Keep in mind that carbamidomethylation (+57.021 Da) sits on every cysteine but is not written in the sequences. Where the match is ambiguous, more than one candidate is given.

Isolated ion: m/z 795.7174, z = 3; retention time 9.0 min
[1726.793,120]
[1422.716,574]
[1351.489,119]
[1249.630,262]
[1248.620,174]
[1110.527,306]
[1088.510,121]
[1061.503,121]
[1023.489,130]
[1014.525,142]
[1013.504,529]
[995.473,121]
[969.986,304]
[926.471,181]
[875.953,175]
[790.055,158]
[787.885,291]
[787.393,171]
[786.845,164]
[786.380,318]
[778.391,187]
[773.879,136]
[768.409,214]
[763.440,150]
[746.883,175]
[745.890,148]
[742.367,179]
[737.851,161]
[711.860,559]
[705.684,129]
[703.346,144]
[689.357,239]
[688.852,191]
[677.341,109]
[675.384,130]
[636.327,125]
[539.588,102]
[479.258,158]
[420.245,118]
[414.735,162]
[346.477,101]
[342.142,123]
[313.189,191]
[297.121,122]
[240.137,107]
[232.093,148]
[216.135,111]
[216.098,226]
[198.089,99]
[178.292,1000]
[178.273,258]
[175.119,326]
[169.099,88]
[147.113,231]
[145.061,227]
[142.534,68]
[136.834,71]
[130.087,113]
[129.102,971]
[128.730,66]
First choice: SGSQSSTSQLPSKSTSQASESSVK (high)
Theoretical neutral mass: 2384.1303 Da; Matched intensity: 46%; Cleavages seen: 13 of 23; Protein: CDKN2A-interacting protein (Cdkn2aip, Q8BI72); Location: 382-405; Organism: Mus musculus; Neutral mass: 2384.130 Da; Residues the ladder does not order: S1-G2, S8-Q9, P11-K13, T15-A18, S19-E20, S21-V23
Explained peaks: [(147.113, "y1"), (420.245, "y4"), (636.327, "y6"), (1023.489, "y10"), (1110.527, "y11"), (1422.716, "y14"), (711.860, "y14^2"), (768.409, "y15^2"), (875.953, "y17^2"), (926.471, "y18^2"), (969.986, "y19^2"), (1013.504, "y20^2"), (145.061, "b2"), (232.093, "b3"), (129.102, "y1-18"), (130.087, "y1-17"), (689.357, "y7-18"), (703.346, "y14-17^2"), (342.142, "b4-18"), (790.055, "p-17^3"), (313.189, "int. PSK")]

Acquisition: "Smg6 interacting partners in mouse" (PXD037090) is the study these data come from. Source organism: Mus musculus. Recorded for this sample: material: chromatoid body from testis; genotype: control (Smg6 floxed, Ngn3-Cre negative); extract: DDX4 immunoprecipitation (chromatoid body isolation). Peptides were generated by digestion with trypsin. Spectra from LTQ Orbitrap Elite, fragmentation method HCD.